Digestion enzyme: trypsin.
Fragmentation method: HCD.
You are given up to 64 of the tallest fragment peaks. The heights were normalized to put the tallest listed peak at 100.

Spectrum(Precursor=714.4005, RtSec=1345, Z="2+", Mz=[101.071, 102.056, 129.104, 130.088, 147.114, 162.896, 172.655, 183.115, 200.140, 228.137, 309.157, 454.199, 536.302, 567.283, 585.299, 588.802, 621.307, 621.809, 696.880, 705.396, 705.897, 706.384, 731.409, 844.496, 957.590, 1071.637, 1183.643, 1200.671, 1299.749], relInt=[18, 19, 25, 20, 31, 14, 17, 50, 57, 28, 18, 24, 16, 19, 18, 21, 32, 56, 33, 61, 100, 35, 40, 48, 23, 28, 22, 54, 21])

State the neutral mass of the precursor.
First m/z − 1.00728, then × 2: 1426.786 Da.

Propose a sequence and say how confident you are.
QVENLLNKENVK 99%

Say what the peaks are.
101.071 (a1), 102.056 (imm E), 129.104 (y1-18), 130.088 (y1-17), 147.114 (y1), 200.140 (a2), 228.137 (b2), 454.199 (b4-17), 567.283 (b5-17), 705.396 (parent-18^2), 705.897 (parent-17^2), 731.409 (y6), 844.496 (y7), 957.590 (y8), 1071.637 (y9), 1183.643 (y10-17), 1200.671 (y10), 1299.749 (y11)

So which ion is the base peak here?
m/z 705.897 = parent-17^2; the whole peptide after loss of ammonia.

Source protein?
Phenylalanine--tRNA ligase, mitochondrial (MSF1, P08425), residues 200 to 211.